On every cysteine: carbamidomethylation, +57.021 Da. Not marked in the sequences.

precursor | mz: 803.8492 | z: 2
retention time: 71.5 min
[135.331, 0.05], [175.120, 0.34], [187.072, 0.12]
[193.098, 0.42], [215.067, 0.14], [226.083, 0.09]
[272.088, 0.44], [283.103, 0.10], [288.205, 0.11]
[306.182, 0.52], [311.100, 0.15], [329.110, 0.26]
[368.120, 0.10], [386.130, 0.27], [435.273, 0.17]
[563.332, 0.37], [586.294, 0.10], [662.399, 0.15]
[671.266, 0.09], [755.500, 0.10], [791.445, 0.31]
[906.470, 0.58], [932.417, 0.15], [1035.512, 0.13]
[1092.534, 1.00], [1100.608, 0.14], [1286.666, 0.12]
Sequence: [+42.0106]-GDGGGEGEDEVQFLR - very strong, 99%
Molecular formula: C66H99N19O28; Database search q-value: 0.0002; Species: Mus musculus
Explained peaks: y1 175.12; a2 187.07; b2 215.07; b3 272.09; y2 288.21; b4-H2O 311.10; b4 329.11; b5-H2O 368.12; b5 386.13; y3 435.27; y4 563.33; y5 662.40; y6 791.45; y7 906.47; y8 1035.51; y9 1092.53

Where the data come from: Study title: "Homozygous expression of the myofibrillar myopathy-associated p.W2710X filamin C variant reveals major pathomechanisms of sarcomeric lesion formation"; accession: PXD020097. Organism: Mus musculus. Laser microdissection of type I and II soleus fiber sarcoplasm; formic acid lysis, reduction/alkylation, tryptic digestion; ~200 ng peptides on UltiMate 3000 nano LC coupled to Q Exactive, label-free DDA; Mascot search, spectral counting. The sample: material: soleus muscle fiber sarcoplasm, laser-microdissected; extract: tryptic digest. The sample was digested using trypsin. These spectra were measured on Q Exactive.